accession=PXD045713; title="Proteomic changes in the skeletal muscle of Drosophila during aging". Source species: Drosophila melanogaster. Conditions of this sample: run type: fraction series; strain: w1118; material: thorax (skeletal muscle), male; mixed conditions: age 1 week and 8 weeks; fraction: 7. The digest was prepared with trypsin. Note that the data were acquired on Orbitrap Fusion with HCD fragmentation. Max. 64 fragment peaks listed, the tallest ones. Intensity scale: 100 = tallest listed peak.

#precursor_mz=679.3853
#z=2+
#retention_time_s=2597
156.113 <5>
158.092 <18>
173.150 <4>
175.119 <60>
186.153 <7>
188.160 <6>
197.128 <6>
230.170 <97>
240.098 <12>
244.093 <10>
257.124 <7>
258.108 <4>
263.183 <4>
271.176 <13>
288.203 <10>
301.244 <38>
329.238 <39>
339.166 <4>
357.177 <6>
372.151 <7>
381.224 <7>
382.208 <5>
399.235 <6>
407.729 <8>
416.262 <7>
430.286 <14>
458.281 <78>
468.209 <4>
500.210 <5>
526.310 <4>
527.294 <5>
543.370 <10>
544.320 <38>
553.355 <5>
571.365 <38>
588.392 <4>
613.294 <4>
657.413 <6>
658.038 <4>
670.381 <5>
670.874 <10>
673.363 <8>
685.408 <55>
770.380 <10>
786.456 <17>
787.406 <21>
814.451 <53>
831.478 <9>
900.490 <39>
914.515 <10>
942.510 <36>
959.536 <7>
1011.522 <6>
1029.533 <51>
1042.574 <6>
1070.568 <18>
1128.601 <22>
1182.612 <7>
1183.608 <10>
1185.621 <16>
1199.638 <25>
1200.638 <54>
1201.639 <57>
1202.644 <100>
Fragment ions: y1-NH3 = 158.092 | y1 = 175.119 | tag ion = 230.170 | int. EQ-H2O = 240.098 | int. NE = 244.093 | int. QQ = 257.124 | int. EQ = 258.108 | y2-NH3 = 271.176 | y2 = 288.203 | a1 = 301.244 | b1 = 329.238 | int. EIN-H2O = 339.166 | int. EIN = 357.177 | int. NEQ = 372.151 | y3-NH3 = 399.235 | y3 = 416.262 | a2 = 430.286 | b2 = 458.281 | int. NEQQ = 500.210 | y4-H2O = 526.310 | y4-NH3 = 527.294 | a3 = 543.370 | y4 = 544.320 | b3-H2O = 553.355 | b3 = 571.365 | a4 = 657.413 | precursor-H2O 2+ = 670.381 | precursor-NH3 2+ = 670.874 | y5 = 673.363 | b4 = 685.408 | y6-NH3 = 770.380 | a5 = 786.456 | y6 = 787.406 | b5 = 814.451 | y7 = 900.490 | a6 = 914.515 | b6 = 942.510 | y8-H2O = 1011.522 | y8 = 1029.533 | a7 = 1042.574 | b7 = 1070.568
Peptide: [TMT6plex]-VEINEQQLR
Confidence: very high, 99%
Calculated mass: 1356.7564 Da
Precursor mass error: -0.3 ppm
Bond coverage: 8 of 8
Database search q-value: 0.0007
Species: Drosophila melanogaster
Residues whose order the peaks leave open: none